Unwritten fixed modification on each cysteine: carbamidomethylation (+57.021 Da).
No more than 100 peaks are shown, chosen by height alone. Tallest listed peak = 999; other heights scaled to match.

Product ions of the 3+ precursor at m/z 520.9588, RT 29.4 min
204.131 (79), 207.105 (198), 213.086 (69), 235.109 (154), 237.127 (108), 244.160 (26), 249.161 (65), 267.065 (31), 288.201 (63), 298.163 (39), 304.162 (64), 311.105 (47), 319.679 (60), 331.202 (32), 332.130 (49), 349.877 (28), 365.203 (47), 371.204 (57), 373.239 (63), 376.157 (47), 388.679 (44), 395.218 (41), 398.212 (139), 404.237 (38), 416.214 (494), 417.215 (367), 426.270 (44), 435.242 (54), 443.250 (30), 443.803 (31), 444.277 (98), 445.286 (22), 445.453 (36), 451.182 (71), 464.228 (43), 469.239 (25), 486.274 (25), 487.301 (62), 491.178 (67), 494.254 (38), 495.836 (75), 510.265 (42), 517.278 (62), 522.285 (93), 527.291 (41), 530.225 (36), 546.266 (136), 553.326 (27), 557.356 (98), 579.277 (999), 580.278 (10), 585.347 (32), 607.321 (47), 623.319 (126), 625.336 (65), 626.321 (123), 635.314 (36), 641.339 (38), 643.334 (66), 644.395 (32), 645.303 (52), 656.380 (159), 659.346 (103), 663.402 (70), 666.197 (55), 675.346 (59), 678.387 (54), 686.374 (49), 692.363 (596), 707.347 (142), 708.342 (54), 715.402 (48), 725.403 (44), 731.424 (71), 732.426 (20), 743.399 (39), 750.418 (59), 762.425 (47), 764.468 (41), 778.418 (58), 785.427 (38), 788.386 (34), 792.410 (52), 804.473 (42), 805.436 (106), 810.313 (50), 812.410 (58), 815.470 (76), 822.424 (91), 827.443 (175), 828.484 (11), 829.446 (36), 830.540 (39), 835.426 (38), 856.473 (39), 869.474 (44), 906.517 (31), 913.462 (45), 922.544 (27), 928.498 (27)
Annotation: 244.160 [y2+ +PK], 331.202 [y3+ +S], 444.277 [y4+ +L], 557.356 [y5+ +I], 644.395 [y6+ +S], 731.424 [y7+ +S], 486.274 [b4+], 585.347 [b5+ +V], 656.380 [b6+ +A], 743.399 [b7+ +S], 659.346 [b13++], 426.270 [y4-H2O+], 469.239 [b4-NH3+], 319.679 [b6-H2O++], 725.403 [b7-H2O+], 812.410 [b8-H2O+], 607.321 [b12-NH3++], 715.402 [a7+], 732.426 [y7+ 13C]
Ranked matches:
- TLRDVASSSSILSPK	highly likely, 90%
Formula: C66H117N19O24; Mass error: +1.7 ppm; Share of listed intensity explained: 13%; Cleavages seen: 10 of 14; From protein: Hypothetical lipoprotein (Fjoh_1435, A5FK08); Taxon: Flavobacterium johnsoniae

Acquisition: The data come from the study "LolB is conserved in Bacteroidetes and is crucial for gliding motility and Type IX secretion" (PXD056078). Origin (species): Flavobacterium johnsoniae. The protease used was trypsin. Recorded on timsTOF Pro.